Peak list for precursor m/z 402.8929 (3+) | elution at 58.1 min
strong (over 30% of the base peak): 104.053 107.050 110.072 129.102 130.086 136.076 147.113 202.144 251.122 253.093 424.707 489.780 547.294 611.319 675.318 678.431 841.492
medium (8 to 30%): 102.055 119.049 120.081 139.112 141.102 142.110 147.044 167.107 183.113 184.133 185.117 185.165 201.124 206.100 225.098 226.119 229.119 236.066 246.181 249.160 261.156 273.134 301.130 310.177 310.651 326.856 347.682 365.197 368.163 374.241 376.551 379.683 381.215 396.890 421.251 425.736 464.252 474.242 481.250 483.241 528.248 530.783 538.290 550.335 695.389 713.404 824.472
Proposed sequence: LDHYYRIVK
Posterior probability: 99%
Precursor mass error: +1.0 ppm
Cleavages seen: 7 of 8
Observed mass: 1205.657 Da
Order not fixed by the main ion series: Y5-R6
Fragment annotation: 110.072 -> H immonium, 129.102 -> y1-H2O, 130.086 -> y1-NH3, 136.076 -> Y immonium, 147.113 -> y1, 201.124 -> a2, 229.119 -> b2, 246.181 -> y2, 326.856 -> y7+++, 365.197 -> y8+++, 396.890 -> parent-H2O+++, 421.251 -> y6++, 424.707 -> b6++, 481.250 -> b7++, 489.780 -> y7++, 530.783 -> b8++, 538.290 -> y8-H2O++, 547.294 -> y8++, 678.431 -> y5, 824.472 -> y6-NH3, 841.492 -> y6

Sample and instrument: The sample material stems from Homo sapiens. Sample details: method: Q Exactive, LC-MS/MS. Peptides were generated by digestion with trypsin. The data were collected using HCD fragmentation.